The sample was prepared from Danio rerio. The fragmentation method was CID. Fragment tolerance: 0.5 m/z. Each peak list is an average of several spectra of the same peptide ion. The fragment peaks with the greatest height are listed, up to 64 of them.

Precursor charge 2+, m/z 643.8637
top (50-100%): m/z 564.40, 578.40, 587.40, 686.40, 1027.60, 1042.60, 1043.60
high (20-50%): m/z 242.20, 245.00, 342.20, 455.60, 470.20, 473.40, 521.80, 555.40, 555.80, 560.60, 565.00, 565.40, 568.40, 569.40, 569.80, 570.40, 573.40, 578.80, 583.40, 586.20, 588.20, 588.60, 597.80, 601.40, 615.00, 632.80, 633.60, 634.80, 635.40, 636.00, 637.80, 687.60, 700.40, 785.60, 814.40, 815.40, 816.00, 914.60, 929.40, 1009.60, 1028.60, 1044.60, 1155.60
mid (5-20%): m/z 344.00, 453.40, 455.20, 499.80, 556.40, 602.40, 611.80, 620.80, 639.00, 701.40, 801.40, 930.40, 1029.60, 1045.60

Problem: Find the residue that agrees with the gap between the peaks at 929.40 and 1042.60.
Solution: Gap: 113.20 | Match: leucine or isoleucine (L/I) | Residue mass: 113.08

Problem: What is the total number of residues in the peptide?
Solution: The peptide is 11 residues long.

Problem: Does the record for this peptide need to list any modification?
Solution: Negative.

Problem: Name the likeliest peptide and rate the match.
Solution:
  LKESEVQDLLL - 0.99

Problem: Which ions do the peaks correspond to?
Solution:
b2: 242.20
y4: 473.40
b9^2: 521.80
b10^2 or y10-18^2: 578.40
b5 or y10^2: 587.40
y5: 601.40
y5 13C: 602.40
precursor-18^2: 634.80
b6: 686.40
b6 13C: 687.60
y6: 700.40
b7: 814.40
b7 13C: 815.40
b8: 929.40
b8 13C: 930.40
b9: 1042.60
b9 13C: 1043.60
y9: 1045.60
b10: 1155.60

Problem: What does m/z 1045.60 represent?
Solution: The m/z 1045.60 peak is y9, meaning the last 9 residues (ESEVQDLLL), charge 1+.

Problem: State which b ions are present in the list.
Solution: b2, b6, b7, b8, b9 and b10.